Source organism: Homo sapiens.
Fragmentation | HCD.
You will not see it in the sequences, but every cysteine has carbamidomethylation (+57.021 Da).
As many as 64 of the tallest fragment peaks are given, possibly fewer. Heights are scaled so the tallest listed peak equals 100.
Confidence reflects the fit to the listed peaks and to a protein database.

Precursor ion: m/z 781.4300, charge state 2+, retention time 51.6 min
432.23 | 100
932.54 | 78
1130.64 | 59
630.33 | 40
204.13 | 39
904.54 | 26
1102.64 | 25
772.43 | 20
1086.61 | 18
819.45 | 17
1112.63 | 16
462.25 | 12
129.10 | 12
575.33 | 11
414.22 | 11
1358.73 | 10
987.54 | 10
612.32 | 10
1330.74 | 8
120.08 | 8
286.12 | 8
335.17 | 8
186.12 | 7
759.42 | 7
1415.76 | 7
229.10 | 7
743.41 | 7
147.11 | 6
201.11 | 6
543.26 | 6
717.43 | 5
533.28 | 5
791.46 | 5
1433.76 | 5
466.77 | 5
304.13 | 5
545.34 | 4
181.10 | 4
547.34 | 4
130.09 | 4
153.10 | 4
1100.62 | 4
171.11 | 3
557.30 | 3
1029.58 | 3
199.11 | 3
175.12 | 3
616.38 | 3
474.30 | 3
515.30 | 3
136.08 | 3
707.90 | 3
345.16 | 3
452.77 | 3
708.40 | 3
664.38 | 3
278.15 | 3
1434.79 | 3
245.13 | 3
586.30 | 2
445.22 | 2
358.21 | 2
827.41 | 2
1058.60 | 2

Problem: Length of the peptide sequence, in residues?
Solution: 13 amino acid residues.

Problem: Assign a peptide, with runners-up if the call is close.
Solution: (+42.01)-QYKLPFLPTPMGK (very strong)

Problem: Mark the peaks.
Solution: y(1) at 147.11 | y(2) at 204.13 | y(3) at 335.17 | y(4) at 432.23 | y(5) at 533.28 | y(6) at 630.33 | y(7) at 743.41 | y(9) at 987.54 | y(10) at 1100.62 | b(6) at 819.45 | b(7) at 932.54 | b(7)(2+) at 466.77 | b(8) at 1029.58 | b(8)(2+) at 515.30 | b(9) at 1130.64 | b(11) at 1358.73 | b(12) at 1415.76 | y(1)-18 at 129.10 | y(1)-17 at 130.09 | y(2)-18 at 186.12 | y(4)-18 at 414.22 | y(6)-18 at 612.32 | b(4)-18 at 557.30 | b(9)-18 at 1112.63 | precursor-18(2+) at 772.43 | internal PT-28 at 171.11 | internal PT-18 at 181.10 | internal PT at 199.11 | internal PM-28 at 201.11 | internal PM at 229.10 | internal PF at 245.13 | internal PMG at 286.12 | internal LPF at 358.21 | imm(F) at 120.08 | imm(Y) at 136.08

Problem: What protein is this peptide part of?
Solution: 2-hydroxyacyl-CoA lyase 1 (HACL1, Q9UJ83), residues 239 to 251.

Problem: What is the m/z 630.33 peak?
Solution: Ion: y(6). m/z: 630.33. Corresponds to the last 6 residues (PTPMGK), charge 1+.